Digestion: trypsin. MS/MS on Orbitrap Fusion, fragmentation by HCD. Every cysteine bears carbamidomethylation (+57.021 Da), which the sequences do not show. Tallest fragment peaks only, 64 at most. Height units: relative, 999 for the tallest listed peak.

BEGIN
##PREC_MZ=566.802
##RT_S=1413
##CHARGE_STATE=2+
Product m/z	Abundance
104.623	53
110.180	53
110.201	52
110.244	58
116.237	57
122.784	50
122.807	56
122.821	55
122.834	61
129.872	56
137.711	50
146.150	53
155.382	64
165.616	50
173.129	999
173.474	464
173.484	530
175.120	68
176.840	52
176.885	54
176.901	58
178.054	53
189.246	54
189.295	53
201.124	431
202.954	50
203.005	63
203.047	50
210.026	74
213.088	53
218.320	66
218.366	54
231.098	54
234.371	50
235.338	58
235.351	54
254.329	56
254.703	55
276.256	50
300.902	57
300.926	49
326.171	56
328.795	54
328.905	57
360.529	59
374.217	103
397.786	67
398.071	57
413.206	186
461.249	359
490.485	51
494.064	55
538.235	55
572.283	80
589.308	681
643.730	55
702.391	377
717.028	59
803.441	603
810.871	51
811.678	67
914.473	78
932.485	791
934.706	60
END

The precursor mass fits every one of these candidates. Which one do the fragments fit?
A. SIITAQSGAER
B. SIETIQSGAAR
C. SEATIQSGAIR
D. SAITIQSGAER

Which one? B, SIETIQSGAAR.

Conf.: 0.99
Fragment assignments:
175.120 y1
374.217 y4
461.249 y5
589.308 y6
702.391 y7
803.441 y8
932.485 y9
201.124 b2
572.283 y6-NH3
914.473 y9-H2O
413.206 b4-H2O
173.129 a2
213.088 int(ET-H2O)
231.098 int(ET)